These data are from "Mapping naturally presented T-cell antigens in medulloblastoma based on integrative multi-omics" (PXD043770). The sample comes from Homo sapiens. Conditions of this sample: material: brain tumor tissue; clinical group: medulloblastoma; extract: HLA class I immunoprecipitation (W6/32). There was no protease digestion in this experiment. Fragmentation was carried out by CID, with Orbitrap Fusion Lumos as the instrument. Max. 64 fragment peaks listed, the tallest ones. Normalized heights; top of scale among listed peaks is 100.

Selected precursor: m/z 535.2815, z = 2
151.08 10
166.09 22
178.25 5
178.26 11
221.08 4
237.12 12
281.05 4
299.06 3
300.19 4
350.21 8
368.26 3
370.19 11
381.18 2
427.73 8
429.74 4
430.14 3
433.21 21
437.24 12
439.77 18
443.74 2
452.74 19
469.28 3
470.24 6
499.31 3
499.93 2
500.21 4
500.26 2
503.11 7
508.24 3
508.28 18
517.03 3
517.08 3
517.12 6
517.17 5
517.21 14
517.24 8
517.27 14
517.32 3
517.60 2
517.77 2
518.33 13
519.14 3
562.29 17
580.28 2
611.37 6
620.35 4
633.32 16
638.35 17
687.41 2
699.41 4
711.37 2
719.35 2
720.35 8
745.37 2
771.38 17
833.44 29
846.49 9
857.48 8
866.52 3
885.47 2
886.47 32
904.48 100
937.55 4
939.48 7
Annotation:
166.09	y1
237.12	y2
350.21	y3
437.24	y4
508.28	y5
562.29	b5
633.32	b6
720.35	b7
833.44	b8
904.48	b9
886.47	b9-H2O
Best match: YPTSIASLAF
Match confidence: near certain
Modifications: none; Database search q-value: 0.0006; Protein's organism: Homo sapiens; Observed mass: 1068.548 Da; Residues whose order the peaks leave open: Y1-I5